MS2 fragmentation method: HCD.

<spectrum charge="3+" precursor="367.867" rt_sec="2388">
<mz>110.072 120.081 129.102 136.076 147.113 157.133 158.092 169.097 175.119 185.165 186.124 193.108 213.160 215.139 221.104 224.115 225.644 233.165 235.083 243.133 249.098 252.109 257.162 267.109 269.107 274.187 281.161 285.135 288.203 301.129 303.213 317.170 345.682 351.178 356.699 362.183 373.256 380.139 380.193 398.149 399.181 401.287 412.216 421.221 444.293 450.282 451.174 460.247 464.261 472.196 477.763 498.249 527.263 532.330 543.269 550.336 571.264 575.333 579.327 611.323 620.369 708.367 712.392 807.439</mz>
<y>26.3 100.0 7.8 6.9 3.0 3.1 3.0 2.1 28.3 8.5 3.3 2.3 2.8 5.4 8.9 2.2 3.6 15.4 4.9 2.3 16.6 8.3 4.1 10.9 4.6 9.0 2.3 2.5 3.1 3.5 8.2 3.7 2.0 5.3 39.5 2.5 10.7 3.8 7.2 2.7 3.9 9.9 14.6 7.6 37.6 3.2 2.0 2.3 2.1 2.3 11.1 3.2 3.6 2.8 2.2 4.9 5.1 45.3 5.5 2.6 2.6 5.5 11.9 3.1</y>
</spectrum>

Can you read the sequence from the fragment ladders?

With a charge of 3+, the precursor at m/z 367.867 amounts to 1100.579 Da as a neutral molecule.

The y series goes from the C-terminus, and its starting value is water plus a proton (19.018):
y1 175.119: +156.101 = R
y2 274.187: +99.068 = V
y3 373.256: +99.069 = V
y4 444.293: +71.037 = A
y5 575.333: +131.040 = M
y6 712.392: +137.059 = H
Remaining mass between the last y ion and MH+: 389.19 = an unread stretch

Result: [389.19]HMAVVR, incomplete where a mass is shown.

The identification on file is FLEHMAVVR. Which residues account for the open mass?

- FLE: calculated 389.195, observed 389.19
Peptide mass: 1100.580 Da (calculated).

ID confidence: 0.99
Fragment assignments: 110.07 is H immonium, 120.08 is F immonium, 158.09 is y1-17, 175.12 is y1, 215.14 is internal LE-28, 233.17 is a2, 243.13 is internal LE, 249.10 is internal EH-18, 257.16 is y2-17, 267.11 is internal EH, 269.11 is internal HM, 274.19 is y2, 356.70 is y6^2, 362.18 is internal LEH-18, 373.26 is y3, 380.14 is internal EHM-18, 380.19 is internal LEH, 398.15 is internal EHM, 412.22 is y7-18^2, 421.22 is y7^2, 444.29 is y4, 477.76 is y8^2, 527.26 is b4, 575.33 is y5, 712.39 is y6